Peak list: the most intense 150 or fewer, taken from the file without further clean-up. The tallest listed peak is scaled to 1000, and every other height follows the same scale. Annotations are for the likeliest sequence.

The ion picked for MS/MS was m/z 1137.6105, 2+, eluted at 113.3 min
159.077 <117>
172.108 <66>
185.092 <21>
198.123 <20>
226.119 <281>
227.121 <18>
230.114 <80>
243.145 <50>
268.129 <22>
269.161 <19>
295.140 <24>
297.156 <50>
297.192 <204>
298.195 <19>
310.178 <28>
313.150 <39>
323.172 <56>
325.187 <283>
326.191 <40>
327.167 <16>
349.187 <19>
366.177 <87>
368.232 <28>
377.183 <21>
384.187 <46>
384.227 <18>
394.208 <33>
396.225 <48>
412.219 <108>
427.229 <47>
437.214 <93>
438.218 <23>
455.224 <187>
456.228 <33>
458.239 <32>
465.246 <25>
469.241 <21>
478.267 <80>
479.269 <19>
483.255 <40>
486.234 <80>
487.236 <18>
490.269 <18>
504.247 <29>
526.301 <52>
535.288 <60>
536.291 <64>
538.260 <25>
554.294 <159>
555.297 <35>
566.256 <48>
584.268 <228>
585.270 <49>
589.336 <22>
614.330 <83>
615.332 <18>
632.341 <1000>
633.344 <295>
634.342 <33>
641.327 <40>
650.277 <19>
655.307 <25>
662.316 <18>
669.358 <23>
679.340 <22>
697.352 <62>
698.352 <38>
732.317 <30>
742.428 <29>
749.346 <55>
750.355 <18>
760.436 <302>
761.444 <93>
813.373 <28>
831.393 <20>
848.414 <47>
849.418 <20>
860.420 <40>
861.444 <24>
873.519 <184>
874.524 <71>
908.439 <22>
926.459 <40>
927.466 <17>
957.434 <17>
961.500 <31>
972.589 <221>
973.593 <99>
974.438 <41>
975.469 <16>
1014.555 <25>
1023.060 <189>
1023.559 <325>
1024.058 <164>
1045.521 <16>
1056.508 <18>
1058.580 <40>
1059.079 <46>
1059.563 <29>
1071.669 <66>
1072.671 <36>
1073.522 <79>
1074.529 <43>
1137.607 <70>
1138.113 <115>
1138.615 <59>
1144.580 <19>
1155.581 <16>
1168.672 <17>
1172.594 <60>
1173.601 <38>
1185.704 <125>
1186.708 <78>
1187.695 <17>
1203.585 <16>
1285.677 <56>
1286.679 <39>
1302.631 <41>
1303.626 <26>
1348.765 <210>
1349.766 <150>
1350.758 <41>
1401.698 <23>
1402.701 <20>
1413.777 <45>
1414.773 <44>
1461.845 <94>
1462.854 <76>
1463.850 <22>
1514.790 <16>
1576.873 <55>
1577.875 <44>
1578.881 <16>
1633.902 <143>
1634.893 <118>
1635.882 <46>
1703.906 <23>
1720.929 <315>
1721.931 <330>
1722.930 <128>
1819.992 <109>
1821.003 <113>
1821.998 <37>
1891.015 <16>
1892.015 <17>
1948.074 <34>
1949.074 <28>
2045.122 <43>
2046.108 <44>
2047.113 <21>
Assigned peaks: y2 at 310.178, y4 at 478.267, y5 at 535.288, y6 at 632.341, y7 at 760.436, y8 at 873.519, y9 at 972.589, y10 at 1071.669, y11 at 1185.704, y12 at 1348.765, y13 at 1461.845, y14 at 1576.873, y15 at 1633.902, y16 at 1720.929, y17 at 1819.992, y18 at 1891.015, y19 at 1948.074, y20 at 2045.122, y20++ at 1023.060, y21++ at 1058.580, b2 at 159.077, b3 at 230.114, b4 at 327.167, b5 at 384.187, b6 at 455.224, b7 at 554.294, b8 at 641.327, b10 at 813.373, b11 at 926.459, b14 at 1302.631, b15 at 1401.698, b16 at 1514.790, y11-NH3 at 1168.672, y16-NH3 at 1703.906, y20-NH3++ at 1014.555, b5-H2O at 366.177, b6-H2O at 437.214, b7-H2O at 536.291, b11-H2O at 908.439, a6 at 427.229, a7 at 526.301, p++ at 1137.607, int. APG at 226.119, int. AAPG at 297.156, int. PGPA at 323.172, int. PGAV at 325.187, int. YNV at 377.183, int. PGAVS at 412.219, int. PGAVSG at 469.241, int. PGPAY at 486.234, int. IYNV at 490.269, int. APG iso1 at 227.121, int. PGAV iso1 at 326.191, b6-H2O iso1 at 438.218, b6 iso1 at 456.228, y4 iso1 at 479.269, int. PGPAY iso1 at 487.236, b7 iso1 at 555.297, y6 iso1 at 633.344, y6 iso2 at 634.342, y7 iso1 at 761.444, y8 iso1 at 874.524, b11 iso1 at 927.466, y9 iso1 at 973.593, y20++ iso1 at 1023.559, y20++ iso2 at 1024.058, y21++ iso1 at 1059.079, y10 iso1 at 1072.671, p++ iso1 at 1138.113, p++ iso2 at 1138.615, y11 iso1 at 1186.708, b14 iso1 at 1303.626, y12 iso1 at 1349.766, b15 iso1 at 1402.701, y13 iso1 at 1462.854, y13 iso2 at 1463.850, y14 iso1 at 1577.875, y14 iso2 at 1578.881, y15 iso1 at 1634.893, y16 iso1 at 1721.931, y16 iso2 at 1722.930, y17 iso1 at 1821.003, y17 iso2 at 1821.998, y18 iso1 at 1892.015, y19 iso1 at 1949.074
Match: SAAPGAVSGDIYNVVLKPGPAYK
Match probability: 99%
PTMs: none
Elemental formula: C104H164N26O31
Precursor error: +0.4 ppm
Explained intensity: 77%
Backbone bonds with an ion: 19 of 22
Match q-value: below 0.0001
Measured neutral mass: 2273.206 Da
Order taken from the database: S1-A2, P20-A21, Y22-K23

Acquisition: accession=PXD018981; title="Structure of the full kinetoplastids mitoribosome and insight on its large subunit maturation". Species listed for the study: Leishmania tarentolae and Trypanosoma cruzi cruzi. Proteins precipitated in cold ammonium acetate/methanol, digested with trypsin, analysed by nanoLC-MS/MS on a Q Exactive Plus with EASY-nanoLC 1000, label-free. Digested with trypsin.